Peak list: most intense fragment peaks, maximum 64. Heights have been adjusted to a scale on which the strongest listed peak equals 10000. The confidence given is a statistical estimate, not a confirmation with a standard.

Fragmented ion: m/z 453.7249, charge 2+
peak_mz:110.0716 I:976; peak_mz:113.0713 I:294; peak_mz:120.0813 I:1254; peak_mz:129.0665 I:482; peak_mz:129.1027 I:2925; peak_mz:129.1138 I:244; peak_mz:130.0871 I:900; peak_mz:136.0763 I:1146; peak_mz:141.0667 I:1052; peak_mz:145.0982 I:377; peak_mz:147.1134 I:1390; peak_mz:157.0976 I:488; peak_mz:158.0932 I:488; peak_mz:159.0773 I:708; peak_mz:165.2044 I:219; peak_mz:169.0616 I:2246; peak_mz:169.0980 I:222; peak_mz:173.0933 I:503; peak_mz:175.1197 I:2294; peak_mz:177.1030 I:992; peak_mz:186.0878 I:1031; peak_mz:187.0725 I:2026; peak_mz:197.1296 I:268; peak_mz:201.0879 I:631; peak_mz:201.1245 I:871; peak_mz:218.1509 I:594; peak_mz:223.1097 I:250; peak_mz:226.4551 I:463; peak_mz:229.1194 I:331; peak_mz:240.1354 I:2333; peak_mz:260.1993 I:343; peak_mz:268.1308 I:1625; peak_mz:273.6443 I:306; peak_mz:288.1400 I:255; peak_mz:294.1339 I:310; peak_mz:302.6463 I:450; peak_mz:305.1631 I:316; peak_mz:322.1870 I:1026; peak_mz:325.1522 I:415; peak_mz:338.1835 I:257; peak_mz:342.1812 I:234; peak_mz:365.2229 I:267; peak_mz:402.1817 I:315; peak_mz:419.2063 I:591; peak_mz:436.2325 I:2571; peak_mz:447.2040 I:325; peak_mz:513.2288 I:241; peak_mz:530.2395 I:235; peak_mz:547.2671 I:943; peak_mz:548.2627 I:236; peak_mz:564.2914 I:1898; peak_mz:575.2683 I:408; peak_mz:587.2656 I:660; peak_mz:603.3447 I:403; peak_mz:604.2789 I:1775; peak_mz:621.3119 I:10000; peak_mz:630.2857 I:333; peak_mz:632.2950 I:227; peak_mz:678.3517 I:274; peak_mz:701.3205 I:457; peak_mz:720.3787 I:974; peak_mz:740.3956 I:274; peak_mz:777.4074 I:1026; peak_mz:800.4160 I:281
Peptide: EGVGQNFR
Confidence in the match: 99%
Mods: none
Theoretical neutral mass: 905.4355 Da
Precursor mass error: -0.3 ppm
Explained intensity: 65%
Cleavages seen: 7 of 7
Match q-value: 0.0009
Measured neutral mass: 905.435 Da
Assignments:
m/z 175.1197: y1+ +R
m/z 322.1870: y2+ +F
m/z 436.2325: y3+ +N
m/z 564.2914: y4+ +Q
m/z 621.3119: y5+ +G
m/z 720.3787: y6+ +V
m/z 777.4074: y7+ +G
m/z 187.0725: b2+ +EG
m/z 158.0932: y1-NH3+
m/z 305.1631: y2-NH3+
m/z 419.2063: y3-NH3+
m/z 547.2671: y4-NH3+
m/z 604.2789: y5-NH3+
m/z 302.6463: y5-NH3++
m/z 169.0616: b2-H2O+
m/z 268.1308: b3-H2O+
m/z 325.1522: b4-H2O+
m/z 159.0773: a2+
m/z 129.1027: GV-CO internal
m/z 157.0976: GV internal
m/z 186.0878: GQ internal
m/z 342.1812: GVGQ internal
m/z 447.2040: GQNF internal
m/z 120.0813: imm(F)
m/z 129.1138: imm(R)

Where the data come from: Enzymatic digestion was performed using trypsin. Fragmentation type: HCD.